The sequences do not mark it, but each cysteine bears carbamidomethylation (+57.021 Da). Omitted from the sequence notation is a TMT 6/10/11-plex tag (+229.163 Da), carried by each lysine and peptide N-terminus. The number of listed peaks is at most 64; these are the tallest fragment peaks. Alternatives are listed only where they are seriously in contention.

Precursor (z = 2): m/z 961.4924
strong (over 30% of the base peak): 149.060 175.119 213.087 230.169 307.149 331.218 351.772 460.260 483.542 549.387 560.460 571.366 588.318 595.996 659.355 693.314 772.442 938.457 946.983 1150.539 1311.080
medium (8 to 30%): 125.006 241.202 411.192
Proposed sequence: TEQALPDSELAEYAR
Assignment confidence: secure
Modified residues: only the fixed ones | Chemical formula: C80[13C]4H133N20[15N]O30 | Intensity explained: 59% | Bonds covered: 7 of 14 | Protein: Pleckstrin homology domain-containing family H member 3 (Plekhh3, Q8VCE9) | Location: 360-374 | Neutral mass: 1920.970 Da | Residues whose order the peaks leave open: P6-D7, S8-A14
Peak labels: y1 = 175.12, y8 = 938.46, y10 = 1150.54, b1 = 331.22, b2 = 460.26, b3 = 588.32, b4 = 659.36, b5 = 772.44, int PD = 213.09, intact tag = 230.17

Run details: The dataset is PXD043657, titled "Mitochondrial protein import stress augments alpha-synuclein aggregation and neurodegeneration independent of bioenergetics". The sample material stems from Mus musculus. For digestion, trypsin was used. Spectrometer: Orbitrap Fusion Lumos.